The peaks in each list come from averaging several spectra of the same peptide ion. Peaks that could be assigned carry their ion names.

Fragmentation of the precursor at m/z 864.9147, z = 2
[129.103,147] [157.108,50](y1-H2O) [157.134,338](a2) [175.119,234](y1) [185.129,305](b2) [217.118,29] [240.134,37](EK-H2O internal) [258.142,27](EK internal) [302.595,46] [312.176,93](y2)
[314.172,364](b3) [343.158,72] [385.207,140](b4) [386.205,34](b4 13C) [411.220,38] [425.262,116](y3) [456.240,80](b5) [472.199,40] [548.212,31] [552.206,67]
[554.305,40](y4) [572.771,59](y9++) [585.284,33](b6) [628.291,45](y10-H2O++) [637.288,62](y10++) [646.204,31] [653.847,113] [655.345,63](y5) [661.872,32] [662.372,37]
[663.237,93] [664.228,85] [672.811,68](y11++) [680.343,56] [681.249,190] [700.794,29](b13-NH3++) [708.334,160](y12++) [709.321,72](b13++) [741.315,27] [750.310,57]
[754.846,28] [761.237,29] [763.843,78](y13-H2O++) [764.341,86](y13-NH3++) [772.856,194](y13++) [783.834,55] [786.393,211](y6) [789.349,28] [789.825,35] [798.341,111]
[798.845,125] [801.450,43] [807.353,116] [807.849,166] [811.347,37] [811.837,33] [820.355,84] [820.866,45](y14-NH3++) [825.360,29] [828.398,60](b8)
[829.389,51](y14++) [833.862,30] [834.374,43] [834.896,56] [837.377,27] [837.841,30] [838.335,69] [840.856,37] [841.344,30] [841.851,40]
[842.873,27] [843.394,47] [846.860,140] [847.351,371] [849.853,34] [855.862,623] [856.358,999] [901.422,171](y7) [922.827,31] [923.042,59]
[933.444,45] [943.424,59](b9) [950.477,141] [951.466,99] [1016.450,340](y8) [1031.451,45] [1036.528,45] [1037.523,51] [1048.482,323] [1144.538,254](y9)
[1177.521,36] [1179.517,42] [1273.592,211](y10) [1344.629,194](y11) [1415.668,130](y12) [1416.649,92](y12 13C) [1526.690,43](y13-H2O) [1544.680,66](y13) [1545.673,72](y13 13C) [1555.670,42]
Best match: AIEAAEKDDMTELHR
Confidence: very strong, 99%
Also possible: n/a
Modified residues: none
Formula: C71H117N21O27S
Bonds covered: 14 of 14

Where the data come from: The sample is from Escherichia coli. Fragmentation technique: HCD.